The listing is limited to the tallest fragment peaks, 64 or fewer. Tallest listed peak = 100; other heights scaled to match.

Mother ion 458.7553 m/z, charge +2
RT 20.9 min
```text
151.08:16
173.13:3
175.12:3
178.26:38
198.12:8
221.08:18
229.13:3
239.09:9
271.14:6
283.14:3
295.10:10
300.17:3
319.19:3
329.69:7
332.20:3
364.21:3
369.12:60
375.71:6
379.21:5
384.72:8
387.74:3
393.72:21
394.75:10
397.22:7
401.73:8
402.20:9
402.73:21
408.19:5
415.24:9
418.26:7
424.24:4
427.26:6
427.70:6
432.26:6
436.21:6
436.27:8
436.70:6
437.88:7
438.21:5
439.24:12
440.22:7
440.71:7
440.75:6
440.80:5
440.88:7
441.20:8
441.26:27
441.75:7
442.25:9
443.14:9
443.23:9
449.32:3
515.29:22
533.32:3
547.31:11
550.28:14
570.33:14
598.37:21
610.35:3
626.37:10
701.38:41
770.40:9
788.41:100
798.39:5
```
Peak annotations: y1 (175.12), y5 2+ (229.13), y6 (570.33), y7 (701.38), y8 (788.41), y5-NH3 (440.22), y8-H2O (770.40), b2-H2O (198.12), b4-H2O (442.25), b4-NH3 (443.23), int PAGG (283.14)
Interpretation: KSMIPAGGR (99%)
Modifications: none
Theoretical neutral mass: 915.4960 Da
Mass error: +0.0 ppm
Share of listed intensity explained: 28%
Cleavages seen: 5 of 8
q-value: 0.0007

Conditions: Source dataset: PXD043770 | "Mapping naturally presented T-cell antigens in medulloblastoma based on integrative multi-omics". The origin of the sample is Homo sapiens. Experimental condition: material: brain tumor tissue; clinical group: medulloblastoma; extract: HLA class I immunoprecipitation (W6/32). A protease was not used on the sample before the peptides were measured. The instrument was Orbitrap Fusion Lumos, and the fragmentation method was CID.